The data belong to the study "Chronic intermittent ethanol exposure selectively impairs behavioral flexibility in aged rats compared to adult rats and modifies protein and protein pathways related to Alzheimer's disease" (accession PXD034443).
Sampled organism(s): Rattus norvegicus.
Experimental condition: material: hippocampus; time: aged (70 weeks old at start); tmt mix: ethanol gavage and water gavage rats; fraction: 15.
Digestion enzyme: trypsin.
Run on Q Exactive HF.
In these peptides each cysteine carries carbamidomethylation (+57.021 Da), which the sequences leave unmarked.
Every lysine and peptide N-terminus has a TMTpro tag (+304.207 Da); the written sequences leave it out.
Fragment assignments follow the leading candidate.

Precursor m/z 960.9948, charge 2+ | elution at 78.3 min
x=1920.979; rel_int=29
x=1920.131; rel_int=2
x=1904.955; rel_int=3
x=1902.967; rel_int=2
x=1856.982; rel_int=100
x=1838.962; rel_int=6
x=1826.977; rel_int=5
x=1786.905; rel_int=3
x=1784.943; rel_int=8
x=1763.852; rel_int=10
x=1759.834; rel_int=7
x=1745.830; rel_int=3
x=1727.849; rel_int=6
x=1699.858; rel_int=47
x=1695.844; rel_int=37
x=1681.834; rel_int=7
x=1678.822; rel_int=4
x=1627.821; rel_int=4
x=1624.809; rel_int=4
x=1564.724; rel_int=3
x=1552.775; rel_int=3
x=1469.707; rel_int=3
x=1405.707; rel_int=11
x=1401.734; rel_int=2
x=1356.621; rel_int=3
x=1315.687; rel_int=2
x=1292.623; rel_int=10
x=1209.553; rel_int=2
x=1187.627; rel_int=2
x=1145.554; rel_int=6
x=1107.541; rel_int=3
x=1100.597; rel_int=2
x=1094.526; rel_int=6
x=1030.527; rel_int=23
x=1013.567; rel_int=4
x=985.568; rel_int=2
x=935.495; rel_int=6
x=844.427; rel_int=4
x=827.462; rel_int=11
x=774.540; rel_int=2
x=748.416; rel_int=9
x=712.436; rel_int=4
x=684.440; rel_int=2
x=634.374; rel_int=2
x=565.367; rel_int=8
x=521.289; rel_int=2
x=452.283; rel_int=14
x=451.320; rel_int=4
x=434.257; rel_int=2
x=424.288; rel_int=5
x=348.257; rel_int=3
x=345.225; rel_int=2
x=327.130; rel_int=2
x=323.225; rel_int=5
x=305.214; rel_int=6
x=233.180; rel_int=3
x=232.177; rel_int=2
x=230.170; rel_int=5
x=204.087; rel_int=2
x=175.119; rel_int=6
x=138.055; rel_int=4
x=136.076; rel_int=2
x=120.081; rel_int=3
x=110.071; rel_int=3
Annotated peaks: y1 = 175.12, y3 = 345.23, y10 = 1094.53, y11 = 1209.55, y12 = 1356.62, y13 = 1469.71, b1 = 452.28, b2 = 565.37, b3 = 712.44, b4 = 827.46, b6 = 1013.57, b7 = 1100.60, b8 = 1187.63, b9 = 1315.69, y8-CH4SO = 844.43, y10-CH4SO = 1030.53, y11-CH4SO = 1145.55, y12-CH4SO = 1292.62, y13-CH4SO = 1405.71, a1 = 424.29, a3 = 684.44, a6 = 985.57, p = 1920.98, Imm-F = 120.08, cleaved tag = 305.21
First choice: FLFDSVSSQNM(+15.99)GLR [confident]
Molecular formula: C78[13C]7H134N20[15N]2O26S
Calculated monoisotopic mass: 1919.9736 Da
Bond coverage: 10 of 13
Observed mass: 1919.975 Da